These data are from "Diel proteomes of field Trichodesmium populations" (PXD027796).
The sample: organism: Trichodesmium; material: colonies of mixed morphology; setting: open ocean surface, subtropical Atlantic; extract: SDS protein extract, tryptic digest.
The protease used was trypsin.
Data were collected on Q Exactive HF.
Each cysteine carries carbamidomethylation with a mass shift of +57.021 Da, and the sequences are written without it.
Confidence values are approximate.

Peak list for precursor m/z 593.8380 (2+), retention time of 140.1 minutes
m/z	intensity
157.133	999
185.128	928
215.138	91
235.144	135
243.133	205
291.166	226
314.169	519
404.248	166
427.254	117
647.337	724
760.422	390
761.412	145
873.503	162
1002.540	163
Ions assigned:
* 291.166 = y3 +GSK
* 404.248 = y4 +L
* 647.337 = y7 +GGE
* 760.422 = y8 +L
* 873.503 = y9 +L
* 1002.540 = y10 +E
* 185.128 = b2 +AI
* 314.169 = b3 +E
* 427.254 = b4 +L
* 157.133 = a2
* 215.138 = internal IE-28
* 243.133 = internal IE
Peptide matches:
  AIELLGGELGSK (secure)
Modifications: none
Chemical formula: C52H91N13O18
Error: +0.8 ppm
Share of listed intensity explained: 94%
Cleavages seen: 6 of 11
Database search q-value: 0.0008
Observed mass: 1185.661 Da